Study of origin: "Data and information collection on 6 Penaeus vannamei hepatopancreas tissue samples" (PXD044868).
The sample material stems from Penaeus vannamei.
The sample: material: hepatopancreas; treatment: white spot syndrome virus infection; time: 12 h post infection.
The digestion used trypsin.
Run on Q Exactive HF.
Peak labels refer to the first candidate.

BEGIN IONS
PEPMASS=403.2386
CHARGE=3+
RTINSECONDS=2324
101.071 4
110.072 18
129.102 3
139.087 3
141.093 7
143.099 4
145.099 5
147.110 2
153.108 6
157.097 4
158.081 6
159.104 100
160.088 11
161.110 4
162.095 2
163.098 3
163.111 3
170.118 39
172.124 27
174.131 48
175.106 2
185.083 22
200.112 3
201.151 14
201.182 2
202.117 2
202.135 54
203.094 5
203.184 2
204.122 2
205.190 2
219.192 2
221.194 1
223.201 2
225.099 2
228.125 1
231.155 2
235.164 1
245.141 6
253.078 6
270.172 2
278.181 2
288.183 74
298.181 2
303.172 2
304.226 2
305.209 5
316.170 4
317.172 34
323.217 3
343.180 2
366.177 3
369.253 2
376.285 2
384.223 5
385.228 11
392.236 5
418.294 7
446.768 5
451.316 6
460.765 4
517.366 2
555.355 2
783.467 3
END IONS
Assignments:
ion	m/z
y2	175.106
b1	418.294
b2	555.355
b2^2	278.181
b4	783.467
b4^2	392.236
b5^2	460.765
y2-H2O	157.097
imm(H)	110.072
Putative peptide: (itraq8)-LHLDHLGV (tentative)
Observed mass: 1206.694 Da